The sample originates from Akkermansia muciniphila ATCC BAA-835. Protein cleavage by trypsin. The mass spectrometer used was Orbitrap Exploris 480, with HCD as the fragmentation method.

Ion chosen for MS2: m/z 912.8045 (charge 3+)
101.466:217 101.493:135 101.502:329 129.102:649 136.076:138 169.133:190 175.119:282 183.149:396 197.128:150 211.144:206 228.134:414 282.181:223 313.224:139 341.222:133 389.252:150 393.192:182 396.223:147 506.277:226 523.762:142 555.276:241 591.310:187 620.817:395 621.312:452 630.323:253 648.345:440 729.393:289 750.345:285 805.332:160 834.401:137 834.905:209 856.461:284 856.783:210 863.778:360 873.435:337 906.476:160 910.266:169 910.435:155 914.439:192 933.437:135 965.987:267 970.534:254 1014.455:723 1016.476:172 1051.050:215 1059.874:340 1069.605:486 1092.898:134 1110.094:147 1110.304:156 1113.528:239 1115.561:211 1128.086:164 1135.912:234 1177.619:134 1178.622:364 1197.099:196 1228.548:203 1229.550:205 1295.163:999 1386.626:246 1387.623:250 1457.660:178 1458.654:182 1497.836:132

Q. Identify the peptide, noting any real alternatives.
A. AGVLPVAQYAVPIAGTDVTYEDLSMR
P(correct): 99%

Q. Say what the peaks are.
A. 175.119: y1, 393.192: y3, 506.277: y4, 750.345: y6, 1014.455: y8, 1113.528: y9, 1228.548: y10, 1386.626: y12, 1457.660: y13, 834.401: y15^2+, 228.134: b3, 341.222: b4, 970.534: b10, 1069.605: b11, 313.224: a4, 282.181: int PIA, 396.223: int PVAQ, 555.276: int PIAGTD, 630.323: int PVAQYA, 136.076: Imm-Y, 834.905: y15^2+ isotope, 1229.550: y10 isotope, 1387.623: y12 isotope, 1458.654: y13 isotope
Probable second peptide in the scan: KPDYDADKLIEVSEMLKPVYEGLGKFASHRNEVVDSDTLR/5 at m/z 913.67, with 389.252: y3, 591.310: y5, 805.332: b7, 933.437: b8